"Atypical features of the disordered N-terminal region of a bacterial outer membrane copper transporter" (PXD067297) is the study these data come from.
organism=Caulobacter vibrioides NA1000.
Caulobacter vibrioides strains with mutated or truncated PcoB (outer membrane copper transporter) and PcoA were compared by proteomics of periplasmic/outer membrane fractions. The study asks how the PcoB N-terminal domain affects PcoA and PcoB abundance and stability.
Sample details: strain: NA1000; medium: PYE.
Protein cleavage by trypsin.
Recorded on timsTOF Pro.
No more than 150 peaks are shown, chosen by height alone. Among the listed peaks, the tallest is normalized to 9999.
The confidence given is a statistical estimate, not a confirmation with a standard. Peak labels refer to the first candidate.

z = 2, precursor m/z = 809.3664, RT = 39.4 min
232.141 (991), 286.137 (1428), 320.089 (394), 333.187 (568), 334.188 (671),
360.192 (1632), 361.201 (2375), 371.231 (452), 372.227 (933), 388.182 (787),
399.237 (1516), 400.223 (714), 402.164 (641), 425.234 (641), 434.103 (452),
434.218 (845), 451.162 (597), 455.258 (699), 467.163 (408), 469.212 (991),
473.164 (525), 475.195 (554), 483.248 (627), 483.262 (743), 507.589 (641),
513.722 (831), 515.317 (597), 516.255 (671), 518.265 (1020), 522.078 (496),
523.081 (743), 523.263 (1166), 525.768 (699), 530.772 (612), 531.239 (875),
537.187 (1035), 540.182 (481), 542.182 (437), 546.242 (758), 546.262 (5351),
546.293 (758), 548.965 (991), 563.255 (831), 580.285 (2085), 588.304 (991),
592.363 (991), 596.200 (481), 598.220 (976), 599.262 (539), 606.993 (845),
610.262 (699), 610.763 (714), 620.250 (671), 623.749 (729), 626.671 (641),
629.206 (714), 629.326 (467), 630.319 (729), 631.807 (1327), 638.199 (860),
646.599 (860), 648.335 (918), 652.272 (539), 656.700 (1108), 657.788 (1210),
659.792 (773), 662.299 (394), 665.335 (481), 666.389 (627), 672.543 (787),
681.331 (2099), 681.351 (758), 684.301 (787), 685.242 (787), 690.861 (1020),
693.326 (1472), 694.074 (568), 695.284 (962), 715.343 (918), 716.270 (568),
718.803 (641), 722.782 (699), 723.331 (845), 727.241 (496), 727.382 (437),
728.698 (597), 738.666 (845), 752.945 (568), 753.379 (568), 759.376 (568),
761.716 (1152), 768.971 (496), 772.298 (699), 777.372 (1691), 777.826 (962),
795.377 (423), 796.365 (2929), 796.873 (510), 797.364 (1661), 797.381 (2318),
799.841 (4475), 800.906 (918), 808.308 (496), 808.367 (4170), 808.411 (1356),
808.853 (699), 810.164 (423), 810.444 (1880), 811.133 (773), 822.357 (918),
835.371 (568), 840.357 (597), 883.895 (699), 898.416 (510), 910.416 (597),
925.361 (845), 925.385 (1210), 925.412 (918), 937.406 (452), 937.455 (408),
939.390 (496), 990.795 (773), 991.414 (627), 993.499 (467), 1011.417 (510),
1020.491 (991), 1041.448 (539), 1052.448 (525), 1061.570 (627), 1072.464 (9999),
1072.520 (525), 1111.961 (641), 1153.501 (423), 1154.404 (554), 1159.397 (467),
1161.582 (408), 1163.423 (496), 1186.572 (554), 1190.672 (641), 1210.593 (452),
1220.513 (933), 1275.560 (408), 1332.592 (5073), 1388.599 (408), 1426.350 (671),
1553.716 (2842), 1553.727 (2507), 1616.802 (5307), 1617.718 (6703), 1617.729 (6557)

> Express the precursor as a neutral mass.
1616.718 Da, found by subtracting 1.00728 from the m/z and multiplying the difference by 2.

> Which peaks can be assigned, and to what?
y9+ = 1072.46; parent+ = 1617.72; b5+ = 546.26; y11+ = 1332.59; y7+ = 796.37; y6+ = 681.33; y5+ = 580.29; y7+ M+1 = 797.36; y3+ = 360.19; b6+ = 693.33; b3+ = 286.14; y11-H2O++ = 657.79; y4+ = 523.26; a5+ = 518.27; y2+ = 232.14; b7+ = 822.36; y8+ = 925.41; y12++ = 723.33; y5-NH3+ = 563.26; y10++ M+1 = 610.76; y10++ = 610.26; a6+ = 665.34; b6-CH4SO+ = 629.33; b8+ = 937.41

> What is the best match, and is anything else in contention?
- GDILM[Oxidation]FEDTGYQGR (0.99)